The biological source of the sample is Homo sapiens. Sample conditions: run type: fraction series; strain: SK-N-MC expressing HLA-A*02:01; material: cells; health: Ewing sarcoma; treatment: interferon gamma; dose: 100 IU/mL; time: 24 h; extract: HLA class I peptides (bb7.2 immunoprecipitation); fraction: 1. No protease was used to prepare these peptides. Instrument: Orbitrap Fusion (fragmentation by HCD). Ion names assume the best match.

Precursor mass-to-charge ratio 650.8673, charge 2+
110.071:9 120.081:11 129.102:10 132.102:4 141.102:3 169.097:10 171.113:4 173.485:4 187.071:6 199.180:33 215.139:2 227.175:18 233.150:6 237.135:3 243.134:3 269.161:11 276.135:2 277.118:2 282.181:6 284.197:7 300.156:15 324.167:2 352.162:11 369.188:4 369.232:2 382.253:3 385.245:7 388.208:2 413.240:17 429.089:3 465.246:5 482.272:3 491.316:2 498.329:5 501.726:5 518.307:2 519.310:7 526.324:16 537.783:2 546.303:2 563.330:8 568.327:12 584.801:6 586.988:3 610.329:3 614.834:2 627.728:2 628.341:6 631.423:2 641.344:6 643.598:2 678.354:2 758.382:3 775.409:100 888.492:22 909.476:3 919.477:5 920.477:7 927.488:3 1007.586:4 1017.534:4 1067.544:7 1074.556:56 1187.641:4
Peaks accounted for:
563.330,y4
678.354,y5 +D
775.409,y6 +P
388.208,y6++
888.492,y7 +I
1017.534,y8 +E
1074.556,y9 +G
537.783,y9++
1187.641,y10 +L
227.175,b2 +LL
284.197,b3 +G
413.240,b4 +E
526.324,b5 +I
1007.586,b9
568.327,b10++ +Q
276.135,y2-H2O
277.118,y2-NH3
546.303,y4-NH3
758.382,y6-NH3
199.180,a2
385.245,a4
498.329,a5
171.113,int. LG
187.071,int. GE
215.139,int. EI-CO
243.134,int. EI
300.156,int. LGE
369.188,int. PDR
482.272,int. IPDR
610.329,int. PDRLQ
120.081,immonium F
First choice: LLGEIPDRLQF 0.99
PTMs: none | Chemical formula: C60H97N15O17 | Calculated monoisotopic mass: 1299.7187 Da | Bond coverage: 9 of 10 | Source protein: 26S proteasome non-ATPase regulatory subunit 3 (PSMD3, O43242) | Protein positions: 338-348 | Species: Homo sapiens | Measured neutral mass: 1299.720 Da